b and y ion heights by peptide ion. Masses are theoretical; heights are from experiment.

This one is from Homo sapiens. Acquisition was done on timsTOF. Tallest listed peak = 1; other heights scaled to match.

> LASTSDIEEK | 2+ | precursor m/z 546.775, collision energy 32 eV
  272.16: 0.302 [b3]
  276.16: 0.392 [y2]
  405.20: 0.432 [y3]
  518.28: 0.332 [y4]
  575.27: 0.130 [b6]
  633.31: 0.186 [y5]
  720.34: 0.658 [y6]
  821.39: 0.332 [y7]
  908.42: 1.000 [y8]
  979.46: 0.678 [y9]

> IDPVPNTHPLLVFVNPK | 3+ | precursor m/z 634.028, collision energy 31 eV
  244.17: 0.130 [y2]
  326.17: 0.065 [b3]
  358.21: 0.335 [y3]
  425.24: 0.063 [b4]
  457.28: 0.152 [y4]
  513.82: 0.136 [y9^2+]
  582.35: 0.136 [y10^2+]
  604.35: 0.108 [y5]
  689.90: 0.070 [y12^2+]
  703.41: 0.087 [y6]
  738.42: 1.000 [y13^2+]
  787.96: 0.093 [y14^2+]
  816.50: 0.062 [y7]
  836.48: 0.165 [y15^2+]
  894.00: 0.122 [y16^2+]
  929.58: 0.089 [y8]
  1026.63: 0.146 [y9]
  1163.69: 0.114 [y10]

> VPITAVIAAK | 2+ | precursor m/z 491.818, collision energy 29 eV
  218.15: 0.149 [y2]
  289.19: 0.079 [y3]
  310.21: 0.116 [b3]
  402.27: 0.148 [y4]
  411.26: 0.109 [b4]
  482.30: 0.146 [b5]
  501.34: 0.174 [y5]
  572.38: 0.108 [y6]
  581.37: 0.108 [b6]
  673.42: 1.000 [y7]
  694.45: 0.129 [b7]
  765.49: 0.222 [b8]
  786.51: 0.763 [y8]
  883.56: 0.133 [y9]

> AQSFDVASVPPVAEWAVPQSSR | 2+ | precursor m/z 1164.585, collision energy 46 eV
  549.23: 0.260 [b5]
  574.29: 1.000 [y5]
  648.30: 0.254 [b6]
  673.36: 0.575 [y6]
  719.34: 0.862 [b7]
  744.40: 0.276 [y7]
  806.37: 0.332 [b8]
  905.44: 0.906 [b9]
  930.48: 0.298 [y8]
  1002.49: 0.542 [b10]
  1059.52: 0.563 [y9]
  1099.54: 0.160 [b11]
  1198.61: 0.376 [b12]
  1269.65: 0.370 [b13]
  1423.73: 0.486 [y13]
  1680.87: 0.166 [y16]

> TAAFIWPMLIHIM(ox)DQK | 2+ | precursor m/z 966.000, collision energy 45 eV
  244.13: 1.000 [b3]
  391.20: 0.838 [b4]
  504.28: 0.794 [b5]
  690.36: 0.735 [b6]
  1144.62: 0.750 [b10]
  1241.64: 0.632 [y10]

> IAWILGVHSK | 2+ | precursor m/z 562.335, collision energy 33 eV
  234.14: 0.224 [y2]
  371.20: 0.134 [y3]
  371.21: 0.430 [b3]
  470.27: 0.314 [y4]
  484.29: 0.262 [b4]
  527.29: 0.250 [y5]
  597.38: 0.180 [b5]
  640.38: 0.921 [y6]
  753.46: 1.000 [y7]
  753.47: 0.253 [b7]
  939.54: 0.474 [y8]
  1010.58: 0.465 [y9]

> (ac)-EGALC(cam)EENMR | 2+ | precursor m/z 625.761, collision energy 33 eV
  229.08: 0.340 [b2]
  300.12: 0.320 [b3]
  306.16: 0.283 [y2]
  413.20: 0.202 [b4]
  420.20: 0.680 [y3]
  549.24: 0.822 [y4]
  573.23: 0.466 [b5]
  678.29: 0.445 [y5]
  702.28: 0.223 [b6]
  838.32: 1.000 [y6]
  945.36: 0.211 [b8]
  951.40: 0.417 [y7]
  1022.44: 0.445 [y8]
  1076.40: 0.453 [b9]
  1079.46: 0.170 [y9]

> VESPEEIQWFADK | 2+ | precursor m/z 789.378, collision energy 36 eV
  229.12: 0.365 [b2]
  262.14: 0.770 [y2]
  316.15: 1.000 [b3]
  333.18: 0.506 [y3]
  480.25: 0.410 [y4]
  666.32: 0.517 [y5]
  671.29: 0.421 [b6]
  784.37: 0.365 [b7]
  794.38: 0.309 [y6]
  907.47: 0.545 [y7]
  912.43: 0.270 [b8]
  1036.51: 0.337 [y8]
  1098.51: 0.421 [b9]
  1165.55: 0.152 [y9]
  1245.58: 0.259 [b10]
  1262.61: 0.410 [y10]
  1349.64: 0.315 [y11]
  1478.68: 0.208 [y12]

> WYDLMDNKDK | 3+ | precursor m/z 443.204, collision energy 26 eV
  390.23: 0.460 [y3]
  432.22: 0.820 [y7^2+]
  465.18: 0.493 [b3]
  489.73: 0.646 [y8^2+]
  504.28: 0.213 [y4]
  571.26: 0.807 [y9^2+]
  619.30: 1.000 [y5]
  750.35: 0.487 [y6]
  863.43: 0.347 [y7]
  978.46: 0.140 [y8]